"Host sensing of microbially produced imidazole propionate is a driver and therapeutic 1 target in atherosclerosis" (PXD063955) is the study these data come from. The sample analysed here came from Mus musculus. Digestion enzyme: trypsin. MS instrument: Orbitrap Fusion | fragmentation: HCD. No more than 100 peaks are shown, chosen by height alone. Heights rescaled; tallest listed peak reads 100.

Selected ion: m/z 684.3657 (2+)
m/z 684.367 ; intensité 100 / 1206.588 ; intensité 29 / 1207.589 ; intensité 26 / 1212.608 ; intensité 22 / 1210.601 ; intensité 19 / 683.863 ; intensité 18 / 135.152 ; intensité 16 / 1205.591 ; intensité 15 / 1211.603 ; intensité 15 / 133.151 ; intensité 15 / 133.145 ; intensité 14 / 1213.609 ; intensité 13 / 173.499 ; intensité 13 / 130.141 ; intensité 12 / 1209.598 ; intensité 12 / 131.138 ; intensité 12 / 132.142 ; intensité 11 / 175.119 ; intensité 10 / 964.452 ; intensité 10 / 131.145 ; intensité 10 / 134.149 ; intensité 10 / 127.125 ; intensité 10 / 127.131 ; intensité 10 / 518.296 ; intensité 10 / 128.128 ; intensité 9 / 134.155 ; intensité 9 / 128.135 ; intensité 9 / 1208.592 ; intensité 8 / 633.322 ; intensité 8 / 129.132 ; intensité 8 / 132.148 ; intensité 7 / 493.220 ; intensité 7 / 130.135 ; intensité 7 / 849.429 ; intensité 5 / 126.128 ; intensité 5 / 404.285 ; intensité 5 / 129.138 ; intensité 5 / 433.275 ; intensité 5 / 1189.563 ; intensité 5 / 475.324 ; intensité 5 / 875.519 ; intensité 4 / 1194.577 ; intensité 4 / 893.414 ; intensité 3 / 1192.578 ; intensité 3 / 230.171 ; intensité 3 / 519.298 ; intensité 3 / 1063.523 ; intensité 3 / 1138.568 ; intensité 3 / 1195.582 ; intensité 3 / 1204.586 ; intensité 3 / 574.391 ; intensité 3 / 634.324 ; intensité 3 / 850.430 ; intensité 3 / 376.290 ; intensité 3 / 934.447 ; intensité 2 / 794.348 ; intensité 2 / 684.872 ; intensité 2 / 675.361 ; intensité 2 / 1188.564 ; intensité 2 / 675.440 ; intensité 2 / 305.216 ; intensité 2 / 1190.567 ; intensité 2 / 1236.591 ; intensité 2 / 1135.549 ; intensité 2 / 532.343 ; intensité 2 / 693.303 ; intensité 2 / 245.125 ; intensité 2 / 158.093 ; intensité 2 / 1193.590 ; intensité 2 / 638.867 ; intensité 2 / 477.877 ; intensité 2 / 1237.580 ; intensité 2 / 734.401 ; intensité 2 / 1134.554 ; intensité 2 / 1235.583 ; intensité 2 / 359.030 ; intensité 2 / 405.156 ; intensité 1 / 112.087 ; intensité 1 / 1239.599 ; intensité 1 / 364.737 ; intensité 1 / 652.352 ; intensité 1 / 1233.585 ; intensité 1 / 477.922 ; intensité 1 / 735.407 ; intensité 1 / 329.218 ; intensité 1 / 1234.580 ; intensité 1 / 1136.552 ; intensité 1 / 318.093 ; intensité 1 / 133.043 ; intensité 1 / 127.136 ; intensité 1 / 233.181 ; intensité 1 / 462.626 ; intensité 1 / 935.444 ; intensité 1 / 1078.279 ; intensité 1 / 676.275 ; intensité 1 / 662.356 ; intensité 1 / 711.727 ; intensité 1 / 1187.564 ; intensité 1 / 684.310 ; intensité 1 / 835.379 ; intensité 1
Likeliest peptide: (+304.21)-VAVTAEAC(+57.02)SR
Confidence: secure, 99%
Next best: none
Mods: a TMTpro tag on the N-terminus and carbamidomethylation on C8 | Chemical formula: C50[13C]7H99N15[15N]2O19S | Calculated monoisotopic mass: 1366.7199 Da | Error: -2.3 ppm | Explained intensity: 54% | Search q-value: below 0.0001 | Protein match: TNF receptor-associated factor 2 (Traf2, P39429) | Residues: 296-305 | Species: Mus musculus | Neutral mass: 1366.717 Da
What each peak is: 175.119 [y1], 493.220 [y4], 693.303 [y6], 794.348 [y7], 893.414 [y8], 964.452 [y9], 404.285 [b1], 475.324 [b2], 574.391 [b3], 675.440 [b4], 875.519 [b6], 158.093 [y1-NH3], 245.125 [y2-NH3], 405.156 [y3-NH3], 676.275 [y6-NH3], 376.290 [a1], 675.361 [precursor-H2O^2], 684.367 [precursor^2], 112.087 [R-NH3 immonium], 133.043 [C(cam) immonium], 305.216 [tag ion], 126.128 [tag reporter], 127.125 [tag reporter], 127.131 [tag reporter], 127.136 [tag reporter], 128.128 [tag reporter], 128.135 [tag reporter], 129.132 [tag reporter], 129.138 [tag reporter], 130.135 [tag reporter], 130.141 [tag reporter], 131.138 [tag reporter], 131.145 [tag reporter], 132.142 [tag reporter], 132.148 [tag reporter], 133.145 [tag reporter], 133.151 [tag reporter], 134.149 [tag reporter], 134.155 [tag reporter], 135.152 [tag reporter], 684.872 [precursor^2 13C]